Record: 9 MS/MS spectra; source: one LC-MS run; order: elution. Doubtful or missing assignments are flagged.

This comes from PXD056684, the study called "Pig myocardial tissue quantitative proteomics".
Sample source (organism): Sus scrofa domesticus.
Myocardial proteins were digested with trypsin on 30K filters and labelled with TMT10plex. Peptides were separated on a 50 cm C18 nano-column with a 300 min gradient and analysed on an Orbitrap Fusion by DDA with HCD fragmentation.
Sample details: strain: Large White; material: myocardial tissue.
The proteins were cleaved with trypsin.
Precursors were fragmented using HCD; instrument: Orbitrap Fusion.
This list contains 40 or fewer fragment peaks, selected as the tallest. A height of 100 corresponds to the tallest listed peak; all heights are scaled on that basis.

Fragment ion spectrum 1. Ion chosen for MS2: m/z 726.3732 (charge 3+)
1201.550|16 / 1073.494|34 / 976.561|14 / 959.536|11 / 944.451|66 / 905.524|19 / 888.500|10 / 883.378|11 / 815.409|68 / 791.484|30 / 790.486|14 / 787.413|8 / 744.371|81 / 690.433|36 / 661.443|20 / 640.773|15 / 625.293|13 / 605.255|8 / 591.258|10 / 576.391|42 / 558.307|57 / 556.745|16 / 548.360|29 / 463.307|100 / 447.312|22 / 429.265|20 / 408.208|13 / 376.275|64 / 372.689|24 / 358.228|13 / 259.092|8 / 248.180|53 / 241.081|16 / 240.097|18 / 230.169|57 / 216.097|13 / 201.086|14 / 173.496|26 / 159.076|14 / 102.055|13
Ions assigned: y1 +K[TMT6plex] at 376.28, y2 +S at 463.31, y3 +L at 576.39, y4 +N at 690.43, y5 +T at 791.48, y6 +N at 905.52, y7 +A at 976.56, b1 +[TMT6plex]-Q at 358.23, b2 +A at 429.27, b3 +E at 558.31, b4 +E[Carbamidomethyl] at 744.37, b5 +A at 815.41, b6 +E at 944.45, b7 +E at 1073.49, b8 +Q at 1201.55, y6-NH3 at 888.50, y7-NH3 at 959.54, a5 at 787.41, internal AE at 201.09, internal NT at 216.10, internal EE-H2O at 241.08, internal EE at 259.09, immonium E at 102.06, intact tag at 230.17
Possible identities:
1. [TMT6plex]-QAEE[Carbamidomethyl]AEEQANTNLSK[TMT6plex] (prob. 0.75)
Neutral mass: 2176.098 Da

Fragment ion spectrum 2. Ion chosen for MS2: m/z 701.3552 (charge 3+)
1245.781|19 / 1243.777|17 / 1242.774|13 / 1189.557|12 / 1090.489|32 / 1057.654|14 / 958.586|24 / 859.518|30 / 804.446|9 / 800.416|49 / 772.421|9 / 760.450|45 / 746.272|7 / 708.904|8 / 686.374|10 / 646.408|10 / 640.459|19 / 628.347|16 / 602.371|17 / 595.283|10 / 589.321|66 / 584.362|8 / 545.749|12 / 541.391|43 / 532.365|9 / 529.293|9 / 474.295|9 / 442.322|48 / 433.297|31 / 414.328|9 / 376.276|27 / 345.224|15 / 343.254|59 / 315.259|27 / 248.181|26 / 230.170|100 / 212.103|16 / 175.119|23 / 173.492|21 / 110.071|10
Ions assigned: y1 +R at 175.12, y3 +VA at 345.22, y9 at 1090.49, y9^2 at 545.75, y10 +V at 1189.56, y10^2 at 595.28, b1 +[TMT6plex]-I at 343.25, b2 +M at 474.30, b3 +D at 589.32, b4 +P at 686.37, b5 +N at 800.42, a1 at 315.26, a5 at 772.42, immonium H at 110.07, intact tag at 230.17
Possible identities:
1. [TMT6plex]-IMDPNIVGSEH[Carbamidomethyl]YDVAR (prob. 0.70)
Neutral mass: 2101.044 Da

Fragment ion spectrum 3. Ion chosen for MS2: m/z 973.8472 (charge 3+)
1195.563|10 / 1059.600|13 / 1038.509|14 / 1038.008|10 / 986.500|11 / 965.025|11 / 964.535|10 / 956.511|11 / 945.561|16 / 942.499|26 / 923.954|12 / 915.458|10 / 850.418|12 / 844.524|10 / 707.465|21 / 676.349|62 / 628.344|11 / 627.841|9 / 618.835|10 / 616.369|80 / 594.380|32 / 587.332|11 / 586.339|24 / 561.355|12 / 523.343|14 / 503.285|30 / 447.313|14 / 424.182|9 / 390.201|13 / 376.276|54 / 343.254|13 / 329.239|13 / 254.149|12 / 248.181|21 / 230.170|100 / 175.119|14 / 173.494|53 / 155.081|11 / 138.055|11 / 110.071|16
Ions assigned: y1 +K[TMT6plex] at 376.28, y2 +F at 523.34, y3 +A at 594.38, y4 +L at 707.47, y5 +H at 844.52, b6^2 at 618.84, b7^2 +N[Deamidated] at 676.35, b11^2 at 850.42, b12^2 +F at 923.95, b14^2 +VE at 1038.01, internal K[TMT6plex]NN[Deamidated] at 587.33, immonium H at 110.07, intact tag at 230.17, b14^2 13C at 1038.51
Possible identities:
1. [TMT6plex]-YENEK[TMT6plex]NN[Deamidated]GAGYFVEHLAFK[TMT6plex] at M+1 (prob. 0.90)
Cleavages seen: 9 of 18
Neutral mass: 2918.520 Da (M+1 peak)

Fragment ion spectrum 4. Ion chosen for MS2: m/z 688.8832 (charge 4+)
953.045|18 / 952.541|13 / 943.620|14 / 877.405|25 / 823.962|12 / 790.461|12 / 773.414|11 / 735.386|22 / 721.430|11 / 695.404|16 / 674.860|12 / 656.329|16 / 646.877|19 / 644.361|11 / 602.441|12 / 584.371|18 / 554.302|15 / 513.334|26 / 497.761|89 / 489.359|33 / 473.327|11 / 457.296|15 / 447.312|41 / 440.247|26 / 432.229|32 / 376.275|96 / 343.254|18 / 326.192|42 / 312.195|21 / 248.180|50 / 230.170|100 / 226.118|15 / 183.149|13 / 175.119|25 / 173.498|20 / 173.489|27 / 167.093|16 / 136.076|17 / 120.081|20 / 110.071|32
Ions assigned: y1 +K[TMT6plex] at 376.28, y2 +H at 513.33, y3 +A at 584.37, y4 +H at 721.43, b3 +[TMT6plex]-AVG at 457.30, b4^2 +H[Carbamidomethyl] at 326.19, b6^2 +LD at 440.25, b7^2 +D at 497.76, b8^2 +L at 554.30, internal PGA at 226.12, immonium H at 110.07, intact tag at 230.17
Possible identities:
1. [TMT6plex]-AVGH[Carbamidomethyl]LDDLPGALSALSDLHAHK[TMT6plex] (prob. 0.40)
Neutral mass: 2751.504 Da

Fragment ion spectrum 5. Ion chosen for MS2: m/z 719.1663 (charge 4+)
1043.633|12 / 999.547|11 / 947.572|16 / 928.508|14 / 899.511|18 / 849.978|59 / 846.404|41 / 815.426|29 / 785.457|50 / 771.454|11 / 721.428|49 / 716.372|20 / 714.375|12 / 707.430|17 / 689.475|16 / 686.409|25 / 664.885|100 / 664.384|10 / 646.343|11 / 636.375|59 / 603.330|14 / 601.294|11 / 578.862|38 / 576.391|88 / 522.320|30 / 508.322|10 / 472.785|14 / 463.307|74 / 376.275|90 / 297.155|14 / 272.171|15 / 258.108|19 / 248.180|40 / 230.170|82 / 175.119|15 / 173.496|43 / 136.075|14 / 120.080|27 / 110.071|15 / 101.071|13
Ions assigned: y1 +K[TMT6plex] at 376.28, y2 +S at 463.31, y3 +L at 576.39, y4 +I at 689.48, y7 +GSN at 947.57, b4^2 at 472.79, b5 +V at 1043.63, b5^2 at 522.32, b6^2 +I at 578.86, b7^2 +N[Deamidated] at 636.38, b8^2 +G at 664.89, b9^2 +I at 721.43, b10^2 +Q at 785.46, b11^2 +E at 849.98, b12^2 +V at 899.51, internal QE at 258.11, immonium Q at 101.07, intact tag at 230.17
Possible identities:
1. [TMT6plex]-K[TMT6plex]EPMVIN[Deamidated]GIQEVQGSNILSK[TMT6plex] at M+1 (prob. 0.90)
Cleavages seen: 14 of 19
Neutral mass: 2872.636 Da (M+1 peak)

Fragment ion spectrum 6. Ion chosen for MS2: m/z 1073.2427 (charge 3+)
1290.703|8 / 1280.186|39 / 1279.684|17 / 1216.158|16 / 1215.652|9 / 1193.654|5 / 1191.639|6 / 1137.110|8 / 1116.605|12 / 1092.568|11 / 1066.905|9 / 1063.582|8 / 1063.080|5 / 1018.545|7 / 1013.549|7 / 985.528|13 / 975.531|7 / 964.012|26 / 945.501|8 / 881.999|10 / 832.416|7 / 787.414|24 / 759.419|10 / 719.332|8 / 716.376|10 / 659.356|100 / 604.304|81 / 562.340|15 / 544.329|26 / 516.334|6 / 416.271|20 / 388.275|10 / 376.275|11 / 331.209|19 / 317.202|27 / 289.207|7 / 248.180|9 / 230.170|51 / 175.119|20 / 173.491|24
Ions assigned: y1 +R at 175.12, y3 +GV at 331.21, y6 +GSE at 604.30, y7 +D at 719.33, y8 +I at 832.42, y9 +L at 945.50, y10 +F at 1092.57, y11 +V at 1191.64, y12 +V at 1290.70, y14^2 +K[TMT6plex]D at 882.00, y17^2 +SGE at 1018.55, y19^2 +PV at 1116.61, y21^2 +PT at 1215.65, y23^2 +GA at 1279.68, b1 +[TMT6plex]-S at 317.20, b2 +V at 416.27, b3 +Q at 544.33, b4 +N[Deamidated] at 659.36, b5 +G at 716.38, b6 +A at 787.41, b15^2 at 964.01, b16^2 +V at 1013.55, b17^2 +V at 1063.08, a1 at 289.21, a2 at 388.28, a3 at 516.33, a6 at 759.42, prec-H2O^3 at 1066.91, intact tag at 230.17, b17^2 13C at 1063.58, y21^2 13C at 1216.16, y23^2 13C at 1280.19
Possible identities:
1. [TMT6plex]-SVQN[Deamidated]GAPTPVSGEK[TMT6plex]DVVFLIDGSEGVR at M+1 (prob. 0.90)
Cleavages seen: 18 of 26
Neutral mass: 3216.706 Da (M+1 peak)

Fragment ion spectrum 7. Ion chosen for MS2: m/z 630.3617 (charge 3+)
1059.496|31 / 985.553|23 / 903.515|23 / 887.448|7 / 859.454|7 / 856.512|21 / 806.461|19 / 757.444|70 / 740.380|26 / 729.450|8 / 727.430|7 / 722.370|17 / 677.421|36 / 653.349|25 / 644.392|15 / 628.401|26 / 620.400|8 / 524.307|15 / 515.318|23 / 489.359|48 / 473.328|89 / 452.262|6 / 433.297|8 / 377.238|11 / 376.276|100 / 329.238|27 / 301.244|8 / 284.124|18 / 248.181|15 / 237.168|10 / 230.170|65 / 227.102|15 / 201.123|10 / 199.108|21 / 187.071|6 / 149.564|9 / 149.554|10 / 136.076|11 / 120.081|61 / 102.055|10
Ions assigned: y1 +K[TMT6plex] at 376.28, y2 +L at 489.36, y3 +M at 620.40, y4 +G at 677.42, y5 +E at 806.46, y6 +P at 903.52, y6^2 at 452.26, b1 +[TMT6plex]-V at 329.24, b2 +W at 515.32, b3 +L at 628.40, b4 +E at 757.44, b5 +V at 856.51, b6 +E at 985.55, a1 at 301.24, a4 at 729.45, internal EG at 187.07, internal EP-CO at 199.11, internal EP at 227.10, internal PEG at 284.12, immonium E at 102.06, intact tag at 230.17
Possible identities:
1. [TMT6plex]-VWLEVEPEGMLK[TMT6plex] at M+1 (prob. 0.99)
Cleavages seen: 11 of 11
Neutral mass: 1888.063 Da (M+1 peak)

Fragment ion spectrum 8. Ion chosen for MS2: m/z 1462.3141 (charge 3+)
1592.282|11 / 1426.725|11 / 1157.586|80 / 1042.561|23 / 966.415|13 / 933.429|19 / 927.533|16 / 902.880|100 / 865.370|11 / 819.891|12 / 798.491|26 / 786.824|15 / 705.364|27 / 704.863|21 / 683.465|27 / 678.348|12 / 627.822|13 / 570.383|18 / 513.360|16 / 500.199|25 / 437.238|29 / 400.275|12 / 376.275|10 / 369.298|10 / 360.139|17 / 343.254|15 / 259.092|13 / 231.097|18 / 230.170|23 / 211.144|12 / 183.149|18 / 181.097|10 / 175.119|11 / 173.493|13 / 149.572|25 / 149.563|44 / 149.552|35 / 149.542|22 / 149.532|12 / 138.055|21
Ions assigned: y7 at 865.37, y8 +T at 966.42, y16^2 at 902.88, b1 +[TMT6plex]-L at 343.25, b2 +G at 400.28, b3 +L at 513.36, b4 +G at 570.38, b5 +I at 683.47, b6 +D at 798.49, b7 +E at 927.53, b8 +D at 1042.56, b9 +D at 1157.59, b12 +PTA at 1426.73, internal PL-CO at 183.15, internal PL at 211.14, internal TE at 231.10, internal EE at 259.09, internal TEE at 360.14, internal PPLE at 437.24, internal PTADD at 500.20, intact tag at 230.17
Possible identities:
1. [TMT6plex]-LGLGIDEDDPTADDSSAAVTEEM[Oxidation]PPLEGDDDTSRMEEVD at M+3 (prob. 0.85)
Cleavages seen: 13 of 38
Neutral mass: 4383.920 Da (M+3 peak)

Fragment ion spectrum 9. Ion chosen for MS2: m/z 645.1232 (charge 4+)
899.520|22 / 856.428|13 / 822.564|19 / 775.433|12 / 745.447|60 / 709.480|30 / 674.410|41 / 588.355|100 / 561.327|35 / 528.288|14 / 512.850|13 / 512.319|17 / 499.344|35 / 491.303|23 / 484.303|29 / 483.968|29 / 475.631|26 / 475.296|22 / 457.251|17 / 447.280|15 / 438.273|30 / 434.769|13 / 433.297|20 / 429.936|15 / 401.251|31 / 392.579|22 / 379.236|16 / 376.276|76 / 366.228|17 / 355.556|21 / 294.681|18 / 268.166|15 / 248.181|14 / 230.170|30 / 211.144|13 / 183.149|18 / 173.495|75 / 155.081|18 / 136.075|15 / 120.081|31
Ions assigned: y5 at 457.25, y6 +A at 528.29, y10 at 856.43, b3 +[TMT6plex]-LGV at 499.34, b5 +PL at 709.48, b6 +L at 822.56, immonium Y at 136.08, intact tag at 230.17
Possible identities:
1. [TMT6plex]-LGVPLLPLSPEVYLGAAEAPGAGR at M+1 (prob. 0.90)
Cleavages seen: 6 of 23
Neutral mass: 2576.464 Da (M+1 peak)